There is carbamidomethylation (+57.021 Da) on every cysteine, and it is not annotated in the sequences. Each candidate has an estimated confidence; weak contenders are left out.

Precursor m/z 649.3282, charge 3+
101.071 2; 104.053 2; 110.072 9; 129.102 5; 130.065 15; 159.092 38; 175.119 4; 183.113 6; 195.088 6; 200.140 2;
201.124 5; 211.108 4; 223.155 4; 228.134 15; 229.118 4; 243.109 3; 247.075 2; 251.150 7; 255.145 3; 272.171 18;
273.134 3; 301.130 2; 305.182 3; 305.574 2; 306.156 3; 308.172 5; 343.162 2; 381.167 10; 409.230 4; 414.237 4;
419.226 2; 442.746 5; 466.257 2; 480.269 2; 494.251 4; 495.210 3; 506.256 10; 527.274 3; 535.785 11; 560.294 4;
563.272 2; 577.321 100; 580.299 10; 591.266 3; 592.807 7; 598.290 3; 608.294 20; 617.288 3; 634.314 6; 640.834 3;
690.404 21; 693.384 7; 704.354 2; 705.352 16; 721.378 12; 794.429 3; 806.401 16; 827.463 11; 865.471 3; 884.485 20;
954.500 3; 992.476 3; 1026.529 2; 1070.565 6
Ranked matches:
1) LDNQGKINAWTAQSNSAK (99%)
Modified residues: none
Molecular formula: C82H132N26O29
Error: -1.3 ppm
Bonds covered: 9 of 17
Precursor neutral mass: 1944.963 Da
Annotation: 305.182 y3, 419.226 y4, 506.256 y5, 634.314 y6, 705.352 y7, 806.401 y8, 992.476 y9, 229.118 b2, 343.162 b3, 954.500 b9, 129.102 y1-18, 200.140 y2-18, 617.288 y6-17, 211.108 b2-18, 201.124 a2, 101.071 immonium Q, 159.092 immonium W

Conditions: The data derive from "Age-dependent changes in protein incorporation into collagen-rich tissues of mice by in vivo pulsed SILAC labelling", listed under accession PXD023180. The sample derives from Mus musculus. Sample conditions: treatment: pulsed SILAC heavy lysine diet. Digestion was done with trypsin. MS/MS fragmentation: HCD.